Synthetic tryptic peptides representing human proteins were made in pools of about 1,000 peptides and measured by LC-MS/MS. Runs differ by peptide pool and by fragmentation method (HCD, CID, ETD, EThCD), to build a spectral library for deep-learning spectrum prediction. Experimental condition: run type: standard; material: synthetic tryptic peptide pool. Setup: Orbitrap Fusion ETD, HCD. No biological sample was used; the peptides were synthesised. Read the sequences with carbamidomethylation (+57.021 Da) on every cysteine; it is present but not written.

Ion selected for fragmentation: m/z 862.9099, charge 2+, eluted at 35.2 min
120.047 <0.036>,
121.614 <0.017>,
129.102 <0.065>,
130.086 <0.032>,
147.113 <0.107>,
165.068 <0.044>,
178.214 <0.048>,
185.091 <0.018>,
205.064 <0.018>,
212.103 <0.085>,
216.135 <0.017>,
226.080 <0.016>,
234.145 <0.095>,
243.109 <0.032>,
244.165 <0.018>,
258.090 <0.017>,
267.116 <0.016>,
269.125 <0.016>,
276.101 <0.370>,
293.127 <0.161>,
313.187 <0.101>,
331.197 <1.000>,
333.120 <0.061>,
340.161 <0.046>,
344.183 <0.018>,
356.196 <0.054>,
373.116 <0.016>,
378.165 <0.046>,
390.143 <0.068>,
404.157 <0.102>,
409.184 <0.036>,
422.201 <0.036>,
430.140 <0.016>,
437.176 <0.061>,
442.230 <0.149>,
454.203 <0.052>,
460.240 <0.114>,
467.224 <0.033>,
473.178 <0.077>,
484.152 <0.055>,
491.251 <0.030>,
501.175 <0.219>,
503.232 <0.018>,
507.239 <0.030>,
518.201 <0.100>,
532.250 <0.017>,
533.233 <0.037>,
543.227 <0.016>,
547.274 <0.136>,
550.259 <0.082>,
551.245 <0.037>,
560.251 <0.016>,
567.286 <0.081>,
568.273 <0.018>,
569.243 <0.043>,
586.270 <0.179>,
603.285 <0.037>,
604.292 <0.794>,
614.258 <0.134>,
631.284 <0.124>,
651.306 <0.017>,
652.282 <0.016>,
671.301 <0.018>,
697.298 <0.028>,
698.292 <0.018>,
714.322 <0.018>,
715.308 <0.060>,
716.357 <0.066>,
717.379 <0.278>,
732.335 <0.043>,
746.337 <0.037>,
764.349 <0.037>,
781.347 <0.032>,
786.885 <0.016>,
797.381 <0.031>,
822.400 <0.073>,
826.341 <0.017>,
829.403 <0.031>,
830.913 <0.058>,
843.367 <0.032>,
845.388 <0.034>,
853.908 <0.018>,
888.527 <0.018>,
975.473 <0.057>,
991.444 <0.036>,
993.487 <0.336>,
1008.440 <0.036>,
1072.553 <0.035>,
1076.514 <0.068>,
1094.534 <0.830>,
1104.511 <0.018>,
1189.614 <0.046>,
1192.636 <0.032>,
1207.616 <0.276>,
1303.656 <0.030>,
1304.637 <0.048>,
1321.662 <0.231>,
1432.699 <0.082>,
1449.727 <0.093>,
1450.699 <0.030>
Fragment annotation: y1 +K at 147.113, y2 +S at 234.145, y3 +P at 331.197, y4 +E at 460.240, y5 +S at 547.274, y6 +G at 604.292, y7 +I at 717.379, y9 +EF at 993.487, y10 +T at 1094.534, y11 +L at 1207.616, y12 +N at 1321.662, y13 +Q at 1449.727, b3 +AGM(+15.99) at 276.101, b4 +Q at 404.157, b5 +N at 518.201, b6 +L at 631.284, b7 +T at 732.335, b9 +EF at 1008.440, y1-H2O at 129.102, y1-NH3 at 130.086, y2-H2O at 216.135, y3-H2O at 313.187, y4-H2O at 442.230, y9-H2O at 975.473, y10-H2O at 1076.514, y11-H2O at 1189.614, y12-H2O at 1303.656, y12-NH3 at 1304.637, y13-NH3 at 1432.699, y13-H2O^2 at 716.357, b3-CH4SO at 212.103, b3-H2O at 258.090, b4-CH4SO at 340.161, b5-CH4SO at 454.203, b5-NH3 at 501.175, b6-CH4SO at 567.286, b6-NH3 at 614.258, b7-H2O at 714.322, b7-NH3 at 715.308, b8-CH4SO at 797.381, b8-H2O at 843.367, b10-NH3 at 1104.511, a6 at 603.285, precursor-CH4SO^2 at 830.913, precursor-H2O^2 at 853.908, internal PS at 185.091, internal GM(+15.99) at 205.064, internal QN at 243.109, internal GM(+15.99)Q at 333.120, internal LTE at 344.183, internal QNL at 356.196, internal TEF at 378.165, internal M(+15.99)QN at 390.143, internal LTEF at 491.251, internal M(+15.99)QNL at 503.232
ID: AGM(+15.99)QNLTEFIGSEPSK
P(correct): 99%
Bond coverage: 12 of 15
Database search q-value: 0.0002
Observed mass: 1723.805 Da
Order not fixed by the main ion series: A1-M3, E8-F9